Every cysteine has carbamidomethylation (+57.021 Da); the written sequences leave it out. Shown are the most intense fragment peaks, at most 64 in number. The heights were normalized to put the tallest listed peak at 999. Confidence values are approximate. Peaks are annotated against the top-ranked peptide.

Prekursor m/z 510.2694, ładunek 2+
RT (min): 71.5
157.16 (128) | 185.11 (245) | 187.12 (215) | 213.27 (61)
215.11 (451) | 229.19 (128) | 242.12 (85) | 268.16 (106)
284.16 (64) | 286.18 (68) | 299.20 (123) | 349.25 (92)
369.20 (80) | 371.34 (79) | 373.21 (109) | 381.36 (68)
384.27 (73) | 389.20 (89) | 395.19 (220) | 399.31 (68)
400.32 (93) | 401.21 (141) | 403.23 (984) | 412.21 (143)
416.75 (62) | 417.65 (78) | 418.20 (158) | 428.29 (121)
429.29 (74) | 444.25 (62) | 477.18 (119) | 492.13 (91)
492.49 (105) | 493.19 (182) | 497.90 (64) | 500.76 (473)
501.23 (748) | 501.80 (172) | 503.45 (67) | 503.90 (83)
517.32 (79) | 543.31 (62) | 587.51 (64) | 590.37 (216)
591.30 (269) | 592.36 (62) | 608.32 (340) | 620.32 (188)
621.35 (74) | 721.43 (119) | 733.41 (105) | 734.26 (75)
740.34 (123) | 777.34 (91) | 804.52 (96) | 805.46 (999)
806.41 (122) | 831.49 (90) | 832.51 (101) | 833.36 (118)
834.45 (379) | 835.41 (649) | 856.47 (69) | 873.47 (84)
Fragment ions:
- 501.23: p-H2O 2+
- 835.41: y7
- 608.32: y5
- 185.11: b2
- 395.19: b4-NH3
- 418.20: y7 2+
- 412.21: b4
- 157.16: a2
- 299.20: b3
- 721.43: y6
- 477.18: y4
- 349.25: y3
- 873.47: b8
- 384.27: a4
- 856.47: b8-NH3
- 543.31: b5
Proposed peptides: {"LANLMQAMK": "99%"}
Modifications: none
Formula: C43H78N12O12S2
Theoretical neutral mass: 1018.5304 Da
Precursor error: -6.0 ppm
Intensity explained: 30%
Cleavages seen: 6 of 8
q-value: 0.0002
Source protein: Uncharacterized protein (AB1Y20_004817, A0AB34IZX8)
Location: 322-330
Organism: Prymnesium parvum
Precursor neutral mass: 1018.524 Da
Order not fixed by the main ion series: L1-A2, A7-M8

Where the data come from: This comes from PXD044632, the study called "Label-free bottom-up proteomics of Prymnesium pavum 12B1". Sample origin: Prymnesium parvum. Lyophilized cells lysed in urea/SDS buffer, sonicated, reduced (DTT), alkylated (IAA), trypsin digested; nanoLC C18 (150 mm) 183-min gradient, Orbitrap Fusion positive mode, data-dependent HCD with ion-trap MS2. Sample details: strain: 12B1; material: lyophilized cell pellet; extract: tryptic peptides (urea/SDS lysate). Digested with trypsin. Note that the data were acquired on Orbitrap Fusion with CID fragmentation. Fragment masses are of low resolution, good to about 0.5 m/z.